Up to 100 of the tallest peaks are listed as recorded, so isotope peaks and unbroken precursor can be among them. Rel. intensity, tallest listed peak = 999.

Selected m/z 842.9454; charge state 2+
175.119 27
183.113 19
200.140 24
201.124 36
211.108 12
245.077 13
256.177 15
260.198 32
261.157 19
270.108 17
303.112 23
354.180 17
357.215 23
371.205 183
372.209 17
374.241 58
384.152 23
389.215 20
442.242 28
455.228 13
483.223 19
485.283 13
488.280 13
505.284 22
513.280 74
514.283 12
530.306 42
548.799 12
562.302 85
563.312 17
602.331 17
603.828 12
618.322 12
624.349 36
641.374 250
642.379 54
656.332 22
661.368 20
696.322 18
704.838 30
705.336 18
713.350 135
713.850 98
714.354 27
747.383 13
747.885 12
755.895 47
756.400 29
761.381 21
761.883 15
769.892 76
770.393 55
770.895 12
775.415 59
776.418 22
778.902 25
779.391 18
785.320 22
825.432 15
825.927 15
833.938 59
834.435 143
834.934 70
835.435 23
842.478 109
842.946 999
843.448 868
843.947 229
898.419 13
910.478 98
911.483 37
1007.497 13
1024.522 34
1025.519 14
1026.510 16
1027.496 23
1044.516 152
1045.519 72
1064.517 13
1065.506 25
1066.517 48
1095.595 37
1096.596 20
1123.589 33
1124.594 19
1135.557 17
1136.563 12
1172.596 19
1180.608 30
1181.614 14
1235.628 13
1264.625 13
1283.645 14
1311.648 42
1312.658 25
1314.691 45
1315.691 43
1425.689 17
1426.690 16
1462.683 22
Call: RVDAAKPGDNVGMNIK (confidence 0.99)
Formula: C70H121N23O23S
Cleavages seen: 12 of 15
Measured neutral mass: 1683.876 Da
Residues whose order the peaks leave open: R1-V2, P7-D9
What each peak is:
mz,ion
842.95,precursor²⁺
843.45,precursor²⁺ isotope
641.37,b6
843.95,precursor²⁺ 2nd isotope
371.21,b3
1044.52,y10
834.44,precursor-NH3²⁺
713.35,b14²⁺
713.85,b14²⁺ isotope
910.48,b9
562.30,y5
769.89,b15²⁺
513.28,b5
1045.52,y10 isotope
834.93,precursor-NH3²⁺ isotope
775.42,y7
833.94,precursor-H2O²⁺
374.24,y3
770.39,b15²⁺ isotope
642.38,b6 isotope
755.90,y15-H2O²⁺
1314.69,y13
1315.69,y13 isotope
1311.65,b13
911.48,b9 isotope
1095.60,a11
624.35,b6-NH3
1024.52,b10
1123.59,b11
260.20,y2
704.84,b14-NH3²⁺
1180.61,b12
756.40,y15-H2O²⁺ isotope
442.24,b4
714.35,b14²⁺ 2nd isotope
1312.66,b13 isotope
200.14,int AK
384.15,int PGDN
357.22,y3-NH3
303.11,int GMN
1027.50,y10-NH3
835.44,precursor-NH3²⁺ 2nd isotope
776.42,y7 isotope
656.33,b13²⁺
505.28,y4
761.38,b15-NH3²⁺
1096.60,a11 isotope
661.37,y6
483.22,int PGDNV
1124.59,b11 isotope
705.34,b14-NH3²⁺ isotope
270.11,int PGD
354.18,b3-NH3
1425.69,b14
372.21,b3 isotope
1426.69,b14 isotope
1026.51,y10-H2O
761.88,b15-NH3²⁺ isotope
256.18,b2
1181.61,b12 isotope
1025.52,b10 isotope
485.28,a5
1007.50,b10-NH3
770.90,b15²⁺ 2nd isotope
514.28,b5 isotope

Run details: Digest: trypsin. Run on Q Exactive.